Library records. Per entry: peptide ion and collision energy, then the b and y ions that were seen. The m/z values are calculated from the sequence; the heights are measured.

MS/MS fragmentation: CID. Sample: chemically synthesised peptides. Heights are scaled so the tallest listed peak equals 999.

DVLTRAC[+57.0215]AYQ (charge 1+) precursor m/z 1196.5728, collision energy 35
381.177 1 y3
429.234 7 b4
541.208 14 y4
585.336 58 b5
612.245 11 y5
656.373 24 b6
768.346 15 y6
816.403 18 b7
869.393 24 y7
887.440 35 b8
982.477 35 y8
1050.504 265 b9
1081.546 999 y9

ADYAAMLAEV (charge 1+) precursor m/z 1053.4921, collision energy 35
318.166 1 y3
350.135 2 b3
421.172 3 b4
431.250 6 y4
492.209 12 b5
562.291 21 y5
623.249 69 b6
633.328 15 y6
704.365 7 y7
736.333 303 b7
807.371 474 b8
867.428 9 y8
936.413 999 b9
982.455 3 y9

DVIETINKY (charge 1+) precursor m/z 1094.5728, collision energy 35
310.176 37 y2
328.187 218 b3
424.219 570 y3
457.229 451 b4
537.303 345 y4
558.277 868 b5
638.351 999 y5
671.361 386 b6
767.393 946 y6
785.404 230 b7
880.477 467 y7
913.499 365 b8
979.546 622 y8

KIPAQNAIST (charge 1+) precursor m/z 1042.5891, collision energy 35
320.182 3 y3
339.239 1 b3
391.219 2 y4
410.276 64 b4
505.262 9 y5
538.335 43 b5
633.320 42 y6
652.378 30 b6
704.357 10 y7
723.415 154 b7
801.410 999 y8
836.499 637 b8
914.494 132 y9
923.531 317 b9

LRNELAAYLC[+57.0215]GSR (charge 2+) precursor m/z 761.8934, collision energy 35
262.151 15 y2
270.192 116 b2
319.172 61 y3
349.203 10 b6++
378.179 1 y6++
384.235 92 b3
449.216 5 y8++
466.253 34 b8++
479.203 216 y4
505.758 16 y9++
513.278 410 b4
570.279 6 y10++
592.287 283 y5
626.362 139 b5
627.301 28 y11++
631.322 33 b11++
674.838 17 b12++
697.399 268 b6
705.351 157 y12++
755.350 246 y6
768.436 197 b7
826.388 539 y7
897.425 697 y8
931.500 325 b8
1010.509 999 y9
1044.584 368 b9
1139.551 213 y10
1204.614 145 b10
1253.594 723 y11
1261.636 104 b11
1348.668 182 b12
1409.695 2 y12

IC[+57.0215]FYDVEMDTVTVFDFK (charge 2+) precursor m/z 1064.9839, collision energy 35
409.208 118 y3
421.190 48 b3
536.271 6 y9++
556.277 496 y4
584.254 27 b4
655.345 182 y5
666.313 5 y11++
699.281 83 b5
756.393 649 y6
773.361 7 y13++
798.349 198 b6
855.461 138 y7
927.392 191 b7
928.427 118 y15++
956.509 243 y8
1008.442 72 y16++
1071.536 243 y9
1173.459 111 b9
1202.576 488 y10
1274.507 82 b10
1331.619 999 y11
1373.575 182 b11
1430.687 309 y12
1474.623 73 b12
1545.714 280 y13
1573.691 126 b13
1708.777 133 y14
1720.760 36 b14
1835.787 56 b15
1855.846 187 y15
1982.855 14 b16

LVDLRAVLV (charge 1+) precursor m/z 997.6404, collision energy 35
328.187 7 b3
330.239 1 y3
401.276 1 y4
441.271 5 b4
557.377 14 y5
597.372 36 b5
668.409 12 b6
670.461 999 y6
767.477 26 b7
785.488 21 y7
880.561 66 b8
884.556 3 y8

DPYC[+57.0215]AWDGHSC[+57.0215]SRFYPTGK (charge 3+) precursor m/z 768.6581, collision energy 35
305.182 10 y3
376.150 120 b3
402.235 110 y4
434.737 8 y7++
478.253 21 y8++
536.181 106 b4
551.706 6 b9++
558.269 56 y9++
565.298 25 y5
601.785 106 y10++
607.218 170 b5
670.314 86 y11++
675.237 15 b11++
698.825 648 y12++
712.366 30 y6
756.338 392 y13++
793.297 99 b6
849.378 700 y14++
868.468 14 y7
870.338 20 b14++
884.897 832 y15++
908.324 111 b7
951.870 114 b15++
964.912 999 y16++
965.346 999 b8
1000.396 28 b16++
1046.444 358 y17++
1050.920 23 b17++
1079.431 88 b18++
1102.405 55 b9
1115.530 23 y9
1189.437 7 b10
1202.562 16 y10
1349.467 3 b11
1396.643 17 y12
1592.600 3 b13

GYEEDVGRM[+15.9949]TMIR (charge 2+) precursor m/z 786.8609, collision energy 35
288.203 51 y2
350.135 39 b3
412.217 57 y6++
419.243 82 y3
440.728 121 y7++
479.177 58 b4
490.262 999 y8++
520.291 109 y4
527.219 232 b9++
547.776 114 y9++
577.743 71 b10++
594.204 95 b5
612.297 590 y10++
643.263 95 b11++
667.327 139 y5
676.818 45 y11++
693.273 163 b6
750.294 326 b7
758.350 383 y12++
880.449 73 y7
906.395 158 b8
979.518 18 y8
1053.431 133 b9
1094.545 7 y9
1154.478 128 b10
1223.587 8 y10
1285.519 71 b11
1352.630 49 y11
1398.603 178 b12

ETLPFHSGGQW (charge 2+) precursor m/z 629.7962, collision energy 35
205.097 172 y1
231.098 33 b2
333.156 20 y2
336.148 1 y6++
344.182 63 b3
363.184 1 b6++
390.177 24 y3
406.701 2 b7++
409.683 2 y7++
435.211 14 b8++
441.234 42 b4
447.199 20 y4
458.209 863 y8++
463.722 24 b9++
514.751 331 y9++
527.751 92 b10++
534.231 64 y5
565.275 17 y10++
588.303 26 b5
671.290 107 y6
725.362 45 b6
812.394 14 b7
818.358 51 y7
869.415 24 b8
915.411 999 y8
926.437 26 b9
1028.495 90 y9
1054.495 224 b10
1129.542 3 y10

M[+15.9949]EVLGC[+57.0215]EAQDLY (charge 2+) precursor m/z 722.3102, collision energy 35
277.085 43 b2
295.165 35 y2
376.154 242 b3
410.192 56 y3
489.238 169 b4
538.251 120 y4
546.259 47 b5
609.288 186 y5
706.290 295 b6
738.330 83 y6
835.332 178 b7
898.361 28 y7
906.370 167 b8
955.383 211 y8
1034.428 277 b9
1068.467 190 y9
1149.455 999 b10
1262.539 239 b11

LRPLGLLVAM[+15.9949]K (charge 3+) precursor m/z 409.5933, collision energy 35
147.113 48 y1
183.096 14 y3++
269.179 11 b5++
270.192 17 b2
289.173 269 y5++
294.148 41 y2
325.721 353 b6++
345.715 38 y6++
365.185 411 y3
367.245 20 b3
374.225 188 y7++
382.263 999 b7++
430.767 4 y8++
431.797 548 b8++
464.254 644 y4
467.316 50 b9++
479.294 18 y9++
480.329 18 b4
537.351 65 b5
540.834 63 b10++
557.344 21 y10++
577.338 207 y5
650.435 350 b6
690.422 7 y6
747.443 18 y7
763.519 100 b7
862.587 2 b8

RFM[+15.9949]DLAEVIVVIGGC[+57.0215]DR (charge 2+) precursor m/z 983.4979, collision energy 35
290.146 8 y2
304.177 10 b2
450.177 2 y3
451.212 11 b3
507.198 26 y4
544.300 17 y10++
546.281 13 b9++
564.219 87 y5
566.239 360 b4
644.340 25 y12++
645.350 20 b11++
677.304 73 y6
679.323 51 b5
700.882 20 y13++
730.403 27 b13++
750.360 47 b6
758.395 49 y14++
776.372 99 y7
831.913 41 y15++
875.440 67 y8
879.403 125 b7
905.447 38 y16++
978.471 7 b8
988.524 43 y9
1087.593 192 y10
1091.555 58 b9
1190.624 122 b10
1216.635 48 y11
1287.673 79 y12
1289.692 77 b11
1400.757 999 y13
1402.776 251 b12
1459.798 27 b13
1515.784 38 y14
1516.819 23 b14
1662.819 13 y15
1676.850 9 b15
1791.877 147 b16
1809.887 37 y16